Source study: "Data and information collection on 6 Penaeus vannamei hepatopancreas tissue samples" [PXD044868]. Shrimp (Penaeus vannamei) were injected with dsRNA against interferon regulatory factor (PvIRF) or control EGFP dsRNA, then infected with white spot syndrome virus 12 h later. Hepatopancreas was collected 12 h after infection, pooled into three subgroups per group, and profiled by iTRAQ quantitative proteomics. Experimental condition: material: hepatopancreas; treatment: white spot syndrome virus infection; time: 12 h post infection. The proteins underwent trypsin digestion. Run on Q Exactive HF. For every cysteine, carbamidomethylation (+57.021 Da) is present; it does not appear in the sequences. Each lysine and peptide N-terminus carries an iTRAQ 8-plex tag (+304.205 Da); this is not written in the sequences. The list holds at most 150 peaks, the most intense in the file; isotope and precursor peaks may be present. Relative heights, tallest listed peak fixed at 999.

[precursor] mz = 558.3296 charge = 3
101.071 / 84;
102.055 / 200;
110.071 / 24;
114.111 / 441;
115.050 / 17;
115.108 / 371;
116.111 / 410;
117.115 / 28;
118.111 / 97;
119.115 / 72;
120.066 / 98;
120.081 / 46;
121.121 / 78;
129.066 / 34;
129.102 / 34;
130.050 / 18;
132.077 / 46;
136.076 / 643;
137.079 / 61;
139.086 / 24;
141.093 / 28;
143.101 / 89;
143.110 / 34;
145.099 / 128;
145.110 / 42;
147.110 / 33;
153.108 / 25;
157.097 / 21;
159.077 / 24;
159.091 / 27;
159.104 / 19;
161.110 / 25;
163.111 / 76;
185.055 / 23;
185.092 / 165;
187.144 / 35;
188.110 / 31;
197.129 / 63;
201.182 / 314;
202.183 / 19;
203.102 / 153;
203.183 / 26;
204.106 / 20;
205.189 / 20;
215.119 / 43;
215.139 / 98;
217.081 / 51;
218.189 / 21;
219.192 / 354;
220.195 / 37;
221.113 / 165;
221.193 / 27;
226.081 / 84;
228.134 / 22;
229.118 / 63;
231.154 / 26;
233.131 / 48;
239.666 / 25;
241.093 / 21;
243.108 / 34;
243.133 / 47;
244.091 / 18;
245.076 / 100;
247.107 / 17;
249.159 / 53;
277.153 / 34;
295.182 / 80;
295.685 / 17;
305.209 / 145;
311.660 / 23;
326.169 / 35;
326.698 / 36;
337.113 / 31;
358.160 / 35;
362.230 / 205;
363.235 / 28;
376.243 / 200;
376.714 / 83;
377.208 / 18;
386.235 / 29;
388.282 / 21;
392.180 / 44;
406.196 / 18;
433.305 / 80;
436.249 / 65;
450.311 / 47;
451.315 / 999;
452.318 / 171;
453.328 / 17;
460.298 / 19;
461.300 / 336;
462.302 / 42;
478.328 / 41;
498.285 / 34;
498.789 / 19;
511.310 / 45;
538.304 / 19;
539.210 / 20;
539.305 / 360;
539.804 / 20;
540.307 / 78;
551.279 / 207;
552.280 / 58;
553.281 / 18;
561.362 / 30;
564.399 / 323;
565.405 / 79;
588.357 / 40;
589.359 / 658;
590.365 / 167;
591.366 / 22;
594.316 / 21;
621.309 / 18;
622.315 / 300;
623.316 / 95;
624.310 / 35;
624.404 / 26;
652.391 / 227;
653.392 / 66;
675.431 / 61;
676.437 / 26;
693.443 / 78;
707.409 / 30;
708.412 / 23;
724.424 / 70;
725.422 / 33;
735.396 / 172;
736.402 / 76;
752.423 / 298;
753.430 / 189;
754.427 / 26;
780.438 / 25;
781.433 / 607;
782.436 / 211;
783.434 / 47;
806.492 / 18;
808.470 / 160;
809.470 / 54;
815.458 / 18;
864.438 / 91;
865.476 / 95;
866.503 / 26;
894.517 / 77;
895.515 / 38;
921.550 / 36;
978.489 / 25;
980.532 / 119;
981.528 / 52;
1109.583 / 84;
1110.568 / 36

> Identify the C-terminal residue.
That is lysine (K).

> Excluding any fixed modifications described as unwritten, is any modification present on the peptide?
Yes, it is modified: deamidation on N6.

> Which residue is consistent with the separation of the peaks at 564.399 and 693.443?
Measured gap 129.044 versus residue mass 129.043: a match to glutamate (E).

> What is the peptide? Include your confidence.
GVQYLN(deam)EIK (secure)

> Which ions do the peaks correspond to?
101.071 [imm(Q)] | 102.055 [imm(E)] | 114.111 [tag reporter] | 115.108 [tag reporter] | 116.111 [tag reporter] | 117.115 [tag reporter] | 118.111 [tag reporter] | 119.115 [tag reporter] | 121.121 [tag reporter] | 136.076 [imm(Y)] | 137.079 [imm(Y) iso1] | 305.209 [cleaved tag] | 358.160 [int. LN(deam)E] | 362.230 [b1] | 363.235 [b1 iso1] | 392.180 [int. YLN(deam)] | 433.305 [a2] | 451.315 [y1] | 452.318 [y1 iso1] | 461.300 [b2] | 462.302 [b2 iso1] | 561.362 [a3] | 564.399 [y2] | 565.405 [y2 iso1] | 589.359 [b3] | 590.365 [b3 iso1] | 591.366 [b3 iso2] | 675.431 [y3-H2O] | 676.437 [y3-H2O iso1] | 693.443 [y3] | 724.424 [a4] | 725.422 [a4 iso1] | 735.396 [b4-NH3] | 736.402 [b4-NH3 iso1] | 752.423 [b4] | 753.430 [b4 iso1] | 754.427 [b4 iso2] | 808.470 [y4] | 809.470 [y4 iso1] | 921.550 [y5] | 980.532 [b6] | 981.528 [b6 iso1] | 1109.583 [b7]

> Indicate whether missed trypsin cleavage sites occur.
The peptide contains none.

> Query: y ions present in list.
y1, y2, y3, y4 and y5.